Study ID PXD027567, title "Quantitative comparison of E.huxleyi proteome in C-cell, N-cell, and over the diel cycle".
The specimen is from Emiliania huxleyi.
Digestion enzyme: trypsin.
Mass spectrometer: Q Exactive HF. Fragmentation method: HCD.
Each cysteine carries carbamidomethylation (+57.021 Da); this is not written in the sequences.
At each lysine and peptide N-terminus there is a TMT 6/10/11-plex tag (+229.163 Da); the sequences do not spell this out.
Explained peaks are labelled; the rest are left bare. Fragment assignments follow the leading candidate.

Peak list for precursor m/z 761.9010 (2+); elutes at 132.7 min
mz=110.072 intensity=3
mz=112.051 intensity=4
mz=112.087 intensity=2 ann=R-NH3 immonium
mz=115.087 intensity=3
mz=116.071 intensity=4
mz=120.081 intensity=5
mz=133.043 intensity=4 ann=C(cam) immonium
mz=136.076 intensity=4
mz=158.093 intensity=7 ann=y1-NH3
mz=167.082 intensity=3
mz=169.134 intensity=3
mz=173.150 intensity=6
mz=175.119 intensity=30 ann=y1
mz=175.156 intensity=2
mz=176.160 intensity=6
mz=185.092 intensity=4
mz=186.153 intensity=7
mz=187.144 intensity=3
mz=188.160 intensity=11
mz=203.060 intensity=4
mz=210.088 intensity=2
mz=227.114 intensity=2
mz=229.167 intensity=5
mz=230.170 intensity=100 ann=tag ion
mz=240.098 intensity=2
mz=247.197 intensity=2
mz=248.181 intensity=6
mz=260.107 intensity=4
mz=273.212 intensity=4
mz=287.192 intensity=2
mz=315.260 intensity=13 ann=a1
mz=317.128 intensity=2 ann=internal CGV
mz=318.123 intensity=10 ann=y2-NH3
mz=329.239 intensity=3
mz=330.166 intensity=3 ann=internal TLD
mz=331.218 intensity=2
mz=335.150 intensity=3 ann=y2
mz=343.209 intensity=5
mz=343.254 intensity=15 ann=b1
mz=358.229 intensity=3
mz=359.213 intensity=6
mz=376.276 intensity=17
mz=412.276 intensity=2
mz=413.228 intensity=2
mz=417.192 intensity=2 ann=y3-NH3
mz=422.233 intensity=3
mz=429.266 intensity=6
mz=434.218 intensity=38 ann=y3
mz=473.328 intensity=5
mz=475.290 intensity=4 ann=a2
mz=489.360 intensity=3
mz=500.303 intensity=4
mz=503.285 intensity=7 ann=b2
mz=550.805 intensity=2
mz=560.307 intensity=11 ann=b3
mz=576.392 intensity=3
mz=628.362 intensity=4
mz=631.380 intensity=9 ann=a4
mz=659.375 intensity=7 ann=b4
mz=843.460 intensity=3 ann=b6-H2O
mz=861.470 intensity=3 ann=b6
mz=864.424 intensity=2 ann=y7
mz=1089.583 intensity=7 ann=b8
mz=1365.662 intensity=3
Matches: {"LCGVTTLDVCR": "99%"}
Mods: only the fixed ones
Calculated monoisotopic mass: 1521.7846 Da
Error: +1.9 ppm
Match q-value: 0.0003
Stretches of unproven order: L7-D8